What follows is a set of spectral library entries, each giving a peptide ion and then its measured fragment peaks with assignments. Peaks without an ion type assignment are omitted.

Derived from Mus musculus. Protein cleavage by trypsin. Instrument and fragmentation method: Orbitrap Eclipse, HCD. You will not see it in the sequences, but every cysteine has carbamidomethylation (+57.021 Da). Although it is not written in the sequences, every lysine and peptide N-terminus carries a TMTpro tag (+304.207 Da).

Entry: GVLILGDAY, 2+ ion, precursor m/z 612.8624
136.076,51 [imm(Y)]
182.081,13 [y1]
253.118,7 [y2]
286.140,14 [int(LGD)]
461.304,26 [b2]
574.388,100 [b3]
659.478,6 [a4]
687.472,81 [b4]
800.556,8 [b5]
972.603,11 [b7]
Match confidence: almost certain, 99%

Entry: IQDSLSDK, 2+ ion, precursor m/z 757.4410
305.215,46 [cleaved tag]
390.304,37 [a1]
418.299,77 [b1]
451.320,100 [y1]
546.357,24 [b2]
566.347,23 [y2]
653.379,51 [y3]
661.384,66 [b3]
748.419,28 [b4]
766.463,20 [y4]
833.505,10 [a5]
843.491,9 [b5-H2O]
853.495,62 [y5]
861.500,27 [b5]
948.532,11 [b6]
968.522,29 [y6]
1063.559,70 [b7]
1079.555,16 [y7-NH3]
1096.580,38 [y7]
Match confidence: almost certain, 99%